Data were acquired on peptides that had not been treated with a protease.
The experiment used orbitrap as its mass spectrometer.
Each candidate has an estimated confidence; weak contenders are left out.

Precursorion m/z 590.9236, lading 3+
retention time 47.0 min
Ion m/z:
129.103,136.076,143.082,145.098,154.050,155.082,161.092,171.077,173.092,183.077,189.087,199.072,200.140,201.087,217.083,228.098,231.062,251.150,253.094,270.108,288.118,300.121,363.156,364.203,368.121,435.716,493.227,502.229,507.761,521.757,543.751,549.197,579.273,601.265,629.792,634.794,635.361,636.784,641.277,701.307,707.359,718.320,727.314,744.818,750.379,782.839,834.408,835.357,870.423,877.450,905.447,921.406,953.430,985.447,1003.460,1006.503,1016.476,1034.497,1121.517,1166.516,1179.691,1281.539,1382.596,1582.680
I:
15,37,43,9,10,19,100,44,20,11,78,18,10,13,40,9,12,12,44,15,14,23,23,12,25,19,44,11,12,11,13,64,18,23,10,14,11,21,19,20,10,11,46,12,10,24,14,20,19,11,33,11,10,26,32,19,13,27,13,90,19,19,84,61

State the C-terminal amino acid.
Y (tyrosine).

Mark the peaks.
549.20 y4
1003.46 y8
502.23 y8²⁺
1166.52 y9 +Y
1281.54 y10 +D
641.28 y10²⁺
1382.60 y11 +T
727.31 y12²⁺ +A
1582.68 y13 +E
835.36 y14²⁺ +S
189.09 b2 +TS
985.45 y8-H2O
493.23 y8-H2O²⁺
718.32 y12-H2O²⁺
782.84 y13-H2O²⁺
171.08 b2-H2O
300.12 b3-H2O
161.09 a2
145.10 internal AT-CO
155.08 internal AT-H2O
173.09 internal AT
183.08 internal EA-H2O
199.07 internal SE-H2O
201.09 internal EA
217.08 internal SE
231.06 internal DD
251.15 internal LH
253.09 internal HD
270.11 internal SEA-H2O
288.12 internal SEA
368.12 internal HDD
136.08 imm Y

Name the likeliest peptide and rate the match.
TSEATDYGRQLHDDY
P(correct): 99%